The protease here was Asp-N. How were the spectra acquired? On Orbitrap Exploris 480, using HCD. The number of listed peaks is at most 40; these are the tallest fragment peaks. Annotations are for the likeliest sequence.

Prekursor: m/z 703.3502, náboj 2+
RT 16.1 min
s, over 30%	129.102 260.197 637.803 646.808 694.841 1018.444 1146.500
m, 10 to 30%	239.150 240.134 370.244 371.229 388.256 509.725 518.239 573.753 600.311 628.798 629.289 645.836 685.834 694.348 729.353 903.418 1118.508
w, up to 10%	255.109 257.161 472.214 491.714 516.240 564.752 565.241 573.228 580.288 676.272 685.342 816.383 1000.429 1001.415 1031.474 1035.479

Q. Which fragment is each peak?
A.
- b2-NH3, 255.109
- internal QK, 257.161
- y2, 260.197
- y3-H2O, 370.244
- y3-NH3, 371.229
- y3, 388.256
- b4, 472.214
- b9(2+), 509.725
- b10-H2O(2+), 564.752
- b10-NH3(2+), 565.241
- b10(2+), 573.753
- b5, 600.311
- b11-H2O(2+), 628.798
- b11-NH3(2+), 629.289
- b11(2+), 637.803
- y11(2+), 645.836
- parent-H2O(2+), 694.348
- parent-NH3(2+), 694.841
- b6, 729.353
- b7, 816.383
- b8, 903.418
- b9-H2O, 1000.429
- b9-NH3, 1001.415
- b9, 1018.444
- a10, 1118.508
- b10, 1146.500

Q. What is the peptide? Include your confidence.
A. DRAEKESSDQKL (0.99)

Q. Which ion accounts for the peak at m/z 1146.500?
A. At m/z 1146.500 the ion is b10, which denotes the first 10 residues (DRAEKESSDQ), charge 1+.

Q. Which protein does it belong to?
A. Uncharacterized protein LOC113496134 (LOC113496134, A0A7E5VRY9), residues 918 to 929.

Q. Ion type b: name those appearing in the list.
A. b4, b5, b6, b7, b8, b9, b10 and b11.

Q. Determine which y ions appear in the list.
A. y2, y3 and y11.